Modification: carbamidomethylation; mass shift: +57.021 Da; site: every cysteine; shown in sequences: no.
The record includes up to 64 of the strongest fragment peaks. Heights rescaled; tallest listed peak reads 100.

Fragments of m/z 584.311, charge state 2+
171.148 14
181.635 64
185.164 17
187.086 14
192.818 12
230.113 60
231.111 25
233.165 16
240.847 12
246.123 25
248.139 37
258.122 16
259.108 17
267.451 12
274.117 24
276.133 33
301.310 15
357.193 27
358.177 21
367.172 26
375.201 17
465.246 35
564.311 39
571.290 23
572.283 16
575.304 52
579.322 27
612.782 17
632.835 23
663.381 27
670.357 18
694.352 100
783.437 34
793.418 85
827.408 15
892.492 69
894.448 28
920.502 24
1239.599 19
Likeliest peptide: QFVVDVLHPN
Estimated probability: 99%
Modifications: none | Calculated monoisotopic mass: 1166.6084 Da | Bond coverage: 6 of 9 | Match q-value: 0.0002 | Source protein: Small ribosomal subunit protein eS24A (RPS24A, P0CX31) | Neutral mass: 1166.607 Da | Residues whose order the peaks leave open: Q1-F2, V6-L7, P9-N10
Interpreted peaks: 230.113 [y2], 248.139 [a2], 258.122 [b2-H2O], 259.108 [b2-NH3], 276.133 [b2], 357.193 [b3-H2O], 358.177 [b3-NH3], 367.172 [y3], 375.201 [b3], 465.246 [internal DVLH], 571.290 [b5-H2O], 575.304 [p-H2O++], 579.322 [y5], 670.357 [b6-H2O], 694.352 [y6], 783.437 [b7-H2O], 793.418 [y7], 892.492 [y8], 920.502 [b8-H2O]

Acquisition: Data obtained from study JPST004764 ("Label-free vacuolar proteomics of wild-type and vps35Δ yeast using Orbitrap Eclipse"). Taxon: Saccharomyces cerevisiae. Sample conditions: strain: BY4741; material: isolated vacuoles; genotype: wild type; time: stationary phase. The peptides come from proteins digested with trypsin. Instrument: Orbitrap Eclipse; fragmentation: HCD.